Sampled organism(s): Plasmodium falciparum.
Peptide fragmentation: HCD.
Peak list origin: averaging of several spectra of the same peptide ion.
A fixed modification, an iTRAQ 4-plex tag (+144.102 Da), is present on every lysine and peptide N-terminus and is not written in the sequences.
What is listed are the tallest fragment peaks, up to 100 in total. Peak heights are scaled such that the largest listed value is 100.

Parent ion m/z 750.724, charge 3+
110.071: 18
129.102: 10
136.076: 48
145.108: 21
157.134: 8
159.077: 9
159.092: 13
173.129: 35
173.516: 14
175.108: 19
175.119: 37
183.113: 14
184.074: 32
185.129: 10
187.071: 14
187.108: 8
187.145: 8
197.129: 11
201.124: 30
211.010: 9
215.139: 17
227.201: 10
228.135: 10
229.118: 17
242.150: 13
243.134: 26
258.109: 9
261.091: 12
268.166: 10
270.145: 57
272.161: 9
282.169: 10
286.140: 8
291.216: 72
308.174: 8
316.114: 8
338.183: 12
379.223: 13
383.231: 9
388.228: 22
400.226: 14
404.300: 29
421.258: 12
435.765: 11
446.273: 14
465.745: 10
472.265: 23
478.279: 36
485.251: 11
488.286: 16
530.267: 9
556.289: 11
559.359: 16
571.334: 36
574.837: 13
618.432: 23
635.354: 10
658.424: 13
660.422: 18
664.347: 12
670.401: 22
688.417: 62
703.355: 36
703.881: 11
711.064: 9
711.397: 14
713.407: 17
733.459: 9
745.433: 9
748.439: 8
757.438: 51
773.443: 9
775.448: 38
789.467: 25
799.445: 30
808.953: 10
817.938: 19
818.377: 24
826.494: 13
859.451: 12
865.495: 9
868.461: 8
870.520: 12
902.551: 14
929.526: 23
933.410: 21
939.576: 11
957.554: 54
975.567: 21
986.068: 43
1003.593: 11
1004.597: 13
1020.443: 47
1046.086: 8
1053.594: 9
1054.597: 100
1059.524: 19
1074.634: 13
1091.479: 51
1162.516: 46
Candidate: YLGPISISIAASDDFAFYR (prob. 0.99)
Theoretical neutral mass: 2249.1490 Da; Intensity explained: 36%; Protein match: Falcipain-3 (FP3, Q8IIL0); Protein positions: 393-411; Taxon: Plasmodium falciparum; Residues whose order the peaks leave open: P4-I5, I7-S8
Fragment assignments: 136.076 is Imm-Y | 145.108 is whole tag | 175.119 is y1 | 268.166 is LGP internal | 272.161 is SIA internal | 308.174 is b1 | 338.183 is y2 | 421.258 is b2 | 478.279 is b3 | 485.251 is y3 | 556.289 is y4 | 660.422 is a5 | 670.401 is b5-H2O | 688.417 is b5 | 703.355 is y5 | 757.438 is b6-H2O | 775.448 is b6 | 818.377 is y6 | 870.520 is b7-H2O | 933.410 is y7 | 957.554 is b8-H2O | 975.567 is b8 | 1020.443 is y8 | 1091.479 is y9 | 1162.516 is y10